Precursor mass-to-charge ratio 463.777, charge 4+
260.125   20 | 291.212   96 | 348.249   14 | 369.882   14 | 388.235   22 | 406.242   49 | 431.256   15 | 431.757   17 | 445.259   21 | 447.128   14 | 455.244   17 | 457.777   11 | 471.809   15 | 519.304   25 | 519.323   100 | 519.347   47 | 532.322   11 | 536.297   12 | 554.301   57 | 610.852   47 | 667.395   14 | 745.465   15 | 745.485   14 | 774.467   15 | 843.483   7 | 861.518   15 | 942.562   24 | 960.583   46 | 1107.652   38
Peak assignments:
* 291.212 = y_1
* 406.242 = y_2
* 519.323 = y_3
* 745.485 = y_5
* 774.467 = b_4
* 431.256 = b_5++
* 554.301 = b_7++
* 610.852 = b_8++
* 667.395 = b_9++
* 388.235 = y_2-H2O
* 843.483 = b_5-H2O
* 942.562 = b_6-H2O
Candidates, best first:
1. (itraq4)-DK(itraq4)LESVM(ox)LILDK(itraq4): very strong
Formula: C74[13C]9H146N17[15N]3O24S
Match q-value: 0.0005

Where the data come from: Organism(s): Arabidopsis thaliana. Root membrane proteins were digested with trypsin, labelled with iTRAQ 4-plex and fractionated by SCX. LC-MS/MS ran on a Waters Q-TOF Premier (replicate 1) or an AB SCIEX TripleTOF 5600 (replicates 2 and 3). Experimental condition: material: root; fraction: SCX fraction 48. The protease here was trypsin. MS/MS acquired on TripleTOF 5600.